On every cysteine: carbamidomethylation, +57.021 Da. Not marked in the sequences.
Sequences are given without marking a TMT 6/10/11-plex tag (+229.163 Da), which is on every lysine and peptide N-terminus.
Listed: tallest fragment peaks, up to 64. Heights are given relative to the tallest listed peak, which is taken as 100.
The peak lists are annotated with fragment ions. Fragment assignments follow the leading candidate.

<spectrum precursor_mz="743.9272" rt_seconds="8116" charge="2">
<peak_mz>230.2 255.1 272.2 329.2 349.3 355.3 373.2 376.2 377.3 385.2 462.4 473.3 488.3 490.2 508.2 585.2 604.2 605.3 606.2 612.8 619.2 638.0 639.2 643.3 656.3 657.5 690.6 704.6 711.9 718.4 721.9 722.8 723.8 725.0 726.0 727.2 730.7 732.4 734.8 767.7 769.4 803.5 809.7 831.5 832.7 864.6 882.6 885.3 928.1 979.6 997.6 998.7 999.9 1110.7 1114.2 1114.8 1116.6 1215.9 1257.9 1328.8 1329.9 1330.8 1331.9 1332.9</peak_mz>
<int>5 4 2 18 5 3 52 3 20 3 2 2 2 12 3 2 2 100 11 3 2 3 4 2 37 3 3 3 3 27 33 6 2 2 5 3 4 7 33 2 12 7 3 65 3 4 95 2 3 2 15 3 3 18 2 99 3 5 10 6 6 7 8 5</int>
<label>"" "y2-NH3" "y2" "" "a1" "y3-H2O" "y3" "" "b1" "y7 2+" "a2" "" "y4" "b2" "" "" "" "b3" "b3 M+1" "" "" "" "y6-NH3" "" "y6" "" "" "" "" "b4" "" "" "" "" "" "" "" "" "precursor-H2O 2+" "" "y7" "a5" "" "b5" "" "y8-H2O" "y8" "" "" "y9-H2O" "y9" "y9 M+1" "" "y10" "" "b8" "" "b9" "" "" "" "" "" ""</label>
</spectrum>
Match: FLDLLPADTPR
Estimated confidence: firm, 99%
Next best: none
Modified residues: only the fixed ones | Theoretical neutral mass: 1485.8394 Da | Error: +0.3 ppm | Matched intensity: 78% | Cleavages seen: 8 of 10 | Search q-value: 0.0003 | Source protein: Autophagy-related protein 18d (PAPYR_11506, A0ABQ8U8H3) | Precursor neutral mass: 1485.840 Da | Residues whose order the peaks leave open: P6-A7, P10-R11

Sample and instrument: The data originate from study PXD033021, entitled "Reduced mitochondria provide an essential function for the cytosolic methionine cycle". Sampled organism(s): Paratrimastix pyriformis. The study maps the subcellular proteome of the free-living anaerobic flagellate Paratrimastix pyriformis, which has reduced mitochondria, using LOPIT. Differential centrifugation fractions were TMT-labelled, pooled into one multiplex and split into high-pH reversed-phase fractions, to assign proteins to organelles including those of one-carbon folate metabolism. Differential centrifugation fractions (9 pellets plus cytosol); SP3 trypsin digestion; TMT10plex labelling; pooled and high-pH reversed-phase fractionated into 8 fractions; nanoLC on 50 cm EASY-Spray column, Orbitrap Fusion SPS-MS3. Sample conditions: material: cells; tmt channels: differential centrifugation subcellular fractions (LOPIT). The peptides result from digestion with trypsin. Peptides were fragmented with CID and the spectra were recorded on Orbitrap Fusion. Expect fragment mass errors of up to 0.5 m/z.